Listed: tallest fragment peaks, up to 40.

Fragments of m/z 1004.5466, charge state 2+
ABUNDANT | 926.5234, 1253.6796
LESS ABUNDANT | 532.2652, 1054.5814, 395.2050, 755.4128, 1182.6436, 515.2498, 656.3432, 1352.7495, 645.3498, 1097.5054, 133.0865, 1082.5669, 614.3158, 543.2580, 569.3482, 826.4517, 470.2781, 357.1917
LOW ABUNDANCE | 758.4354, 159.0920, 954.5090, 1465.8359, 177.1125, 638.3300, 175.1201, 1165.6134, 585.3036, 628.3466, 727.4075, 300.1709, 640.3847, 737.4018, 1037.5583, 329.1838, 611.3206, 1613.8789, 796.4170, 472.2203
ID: ADGLWLVAQQPALIHGYR
How sure: 99%
Elemental formula: C93H142N26O24; Theoretical neutral mass: 2007.0690 Da; Mass error: +4.8 ppm; Explained intensity: 80%; Bond coverage: 11 of 17; Species: Homo sapiens; Precursor neutral mass: 2007.079 Da; Order not shown by the fragments: A1-W5, P11-A12, G16-Y17
Assignments:
159.09 imm W
175.12 y1
300.17 internal LW
357.19 internal GLW
395.21 y3
470.28 internal GLWL
472.22 internal DGLW
532.27 y4
543.26 b5
628.35 a6
638.33 b6-H2O
645.35 y5
656.34 b6
737.40 b7-H2O
755.41 b7
758.44 y6
826.45 b8
926.52 y8
954.51 b9
1037.56 y9-NH3
1054.58 y9
1082.57 b10
1165.61 y10-NH3
1182.64 y10
1253.68 y11
1352.75 y12
1465.84 y13
1613.88 b15

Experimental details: Source species: Homo sapiens. For these spectra the fragmentation method was HCD.